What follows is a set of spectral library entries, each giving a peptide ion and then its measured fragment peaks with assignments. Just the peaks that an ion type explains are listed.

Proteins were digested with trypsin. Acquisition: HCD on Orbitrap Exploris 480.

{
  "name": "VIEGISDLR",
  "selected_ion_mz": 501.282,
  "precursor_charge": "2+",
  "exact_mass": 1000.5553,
  "mz_array": [112.0864,143.1171,158.0917,171.1124,175.1179,185.0548,185.1638,187.0698,201.1225,203.0652,213.1587,215.1380,229.1177,243.1325,271.1749,288.2014,298.1384,300.1541,316.1484,386.2037,399.2224,403.2297,473.2346,490.2600,603.3434,660.3637,771.3904,772.3823,789.4053,902.4930],
  "intensity_array": [2,4,5,3,21,6,100,2,4,8,23,6,3,7,4,62,4,5,6,2,2,5,3,15,4,46,13,6,97,11],
  "label": ["imm R-NH3","internal GI-CO","y1-NH3","internal GI","y1","internal SD-H2O","a2","internal EG","internal IS","internal SD","b2","internal IE-CO","internal DL","internal IE","y2-NH3","y2","internal ISD-H2O","internal IEG","internal ISD","y3-NH3","b4","y3","y4-NH3","y4","y5","y6","y7-H2O","y7-NH3","y7","y8"]
}
Conf.: 0.99

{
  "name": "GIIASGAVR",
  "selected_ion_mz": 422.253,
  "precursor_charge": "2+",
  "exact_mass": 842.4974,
  "mz_array": [143.1171,157.1327,158.0921,171.1119,175.1181,185.1273,198.0859,216.0964,228.1328,257.1593,272.1588,274.1849,284.1954,287.1329,315.1635,328.1968,345.2217,385.2173,402.2433,471.2694,472.2478,489.2751,542.3037,560.3118,655.3906,673.3954],
  "intensity_array": [68,13,3,24,16,11,2,5,1,6,2,1,12,4,2,4,2,2,14,2,3,63,6,100,3,51],
  "label": ["a2","internal IA-CO","y1-NH3","b2","y1","internal IA","internal ASG-H2O","internal ASG","internal GAV","y2-NH3","internal IAS","y2","b3","internal ASGA","internal SGAV","y3-NH3","y3","y4-NH3","y4","y5-H2O","y5-NH3","y5","y6-H2O","y6","y7-H2O","y7"]
}
Conf.: 0.99

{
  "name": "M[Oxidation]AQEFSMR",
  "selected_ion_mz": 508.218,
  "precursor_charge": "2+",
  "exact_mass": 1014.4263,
  "mz_array": [112.0862,120.0800,155.0803,158.0915,175.1180,191.0837,219.0784,258.1070,283.1379,289.1320,306.1578,347.1353,376.1632,390.1757,390.6709,393.1893,476.2184,540.2563,651.2856,669.2991,779.3433,780.3330,797.3566,868.3907],
  "intensity_array": [12,42,21,26,95,100,31,8,27,7,17,19,9,13,10,43,15,76,14,92,15,41,97,47],
  "label": ["imm R-NH3","imm F","b2-CH4SO","y1-NH3","y1","a2","b2","internal QE","b3-CH4SO","y2-NH3","y2","b3","y3-NH3","y6-H2O^2","y6-NH3^2","y3","precursor-CH4SO^2","y4","y5-H2O","y5","y6-H2O","y6-NH3","y6","y7"]
}
Conf.: 0.99

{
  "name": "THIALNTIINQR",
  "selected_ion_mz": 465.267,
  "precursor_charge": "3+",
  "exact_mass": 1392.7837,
  "mz_array": [110.0706,112.0865,157.1330,158.0916,175.1180,185.1276,187.1429,197.1281,215.1382,228.1339,239.1127,243.1068,251.1496,286.1495,303.1760,352.1967,367.2020,400.1886,417.2175,423.2329,513.2763,530.3043,536.3168,650.3608,733.3962,751.4024],
  "intensity_array": [12,3,3,25,18,2,12,4,4,4,22,2,4,5,5,18,3,8,30,22,5,100,14,14,8,9],
  "label": ["imm H","imm R-NH3","internal IA-CO","y1-NH3","y1","internal IA","internal TI-CO","internal TI-H2O","internal TI","internal LN","b2","internal NQ","internal HI","y2-NH3","y2","b3","b7-H2O^2","y3-NH3","y3","b4","y4-NH3","y4","b5","b6","b7-H2O","b7"]
}
Conf.: 0.99

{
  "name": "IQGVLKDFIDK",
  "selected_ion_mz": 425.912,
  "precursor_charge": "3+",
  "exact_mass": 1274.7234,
  "mz_array": [120.0799,129.1014,130.0854,147.1119,157.0965,186.0863,214.1536,225.1225,235.1060,242.1488,242.1851,244.1273,245.1121,262.1381,263.1010,285.1544,299.1693,375.2216,383.2098,391.1961,439.7516,504.2805,517.7952,522.2874,572.8177,573.3087,619.3030,637.3129,765.4094,878.4907],
  "intensity_array": [43,100,31,47,8,9,3,7,6,14,9,14,6,56,11,13,5,10,8,3,11,10,14,17,18,33,13,37,35,21],
  "label": ["imm F","y1-H2O","y1-NH3","y1","internal GV","internal QG","a2","b2-NH3","internal DF-CO","b2","internal LK","y2-H2O","y2-NH3","y2","internal DF","internal QGV","b3","y3","y6^2","internal KDF","y7^2","y4-H2O","y9^2","y4","y10-H2O^2","y10-NH3^2","y5-H2O","y5","y6","y7"]
}
Conf.: 0.99